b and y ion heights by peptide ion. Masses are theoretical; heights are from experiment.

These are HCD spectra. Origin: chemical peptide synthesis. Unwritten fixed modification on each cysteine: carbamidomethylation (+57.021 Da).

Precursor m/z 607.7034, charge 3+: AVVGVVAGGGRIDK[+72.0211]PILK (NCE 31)
m/z 147.113 I 39 (y1)
m/z 171.113 I 100 (b2)
m/z 187.144 I 3 (y3²⁺)
m/z 260.197 I 32 (y2)
m/z 270.181 I 12 (b3)
m/z 327.203 I 41 (b4)
m/z 373.281 I 1 (y3)
m/z 393.242 I 1 (y6²⁺)
m/z 426.271 I 10 (b5)
m/z 462.275 I 1 (b11²⁺)
m/z 470.334 I 27 (y4)
m/z 525.340 I 3 (b6)
m/z 576.330 I 2 (b13²⁺)
m/z 584.856 I 3 (y10²⁺)
m/z 613.367 I 29 (y11²⁺)
m/z 648.885 I 46 (y12²⁺)
m/z 670.450 I 10 (y5)
m/z 698.420 I 72 (y13²⁺)
m/z 710.420 I 1 (b9)
m/z 724.915 I 1 (b15²⁺)
m/z 747.954 I 15 (y14²⁺)
m/z 776.464 I 91 (y15²⁺)
m/z 781.457 I 1 (b16²⁺)
m/z 785.477 I 4 (y6)
m/z 825.999 I 59 (y16²⁺)
m/z 875.533 I 1 (y17²⁺)
m/z 898.561 I 2 (y7)
m/z 1111.683 I 1 (y9)
m/z 1151.653 I 1 (b13)
m/z 1168.705 I 2 (y10)
m/z 1225.726 I 3 (y11)
m/z 1296.763 I 6 (y12)
m/z 1395.832 I 1 (y13)

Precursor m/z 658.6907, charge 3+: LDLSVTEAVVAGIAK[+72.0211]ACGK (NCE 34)
m/z 147.113 I 48 (y1)
m/z 204.134 I 71 (y2)
m/z 229.118 I 100 (b2)
m/z 342.202 I 36 (b3)
m/z 758.393 I 41 (b7)
m/z 829.430 I 78 (b8)
m/z 876.461 I 66 (y8)
m/z 928.499 I 66 (b9)

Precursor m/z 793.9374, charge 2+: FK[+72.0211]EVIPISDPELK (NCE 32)
m/z 147.113 I 6 (y1)
m/z 260.197 I 14 (y2)
m/z 348.192 I 66 (b2)
m/z 389.239 I 1 (y3)
m/z 449.748 I 1 (y8²⁺)
m/z 450.265 I 1 (b7²⁺)
m/z 477.234 I 74 (b3)
m/z 486.292 I 72 (y4)
m/z 506.290 I 1 (y9²⁺)
m/z 576.303 I 37 (b4)
m/z 601.319 I 7 (y5)
m/z 688.351 I 13 (y6)
m/z 689.387 I 9 (b5)
m/z 786.440 I 2 (b6)
m/z 801.435 I 5 (y7)
m/z 898.488 I 100 (y8)
m/z 1011.572 I 22 (y9)
m/z 1110.641 I 11 (y10)
m/z 1239.683 I 15 (y11)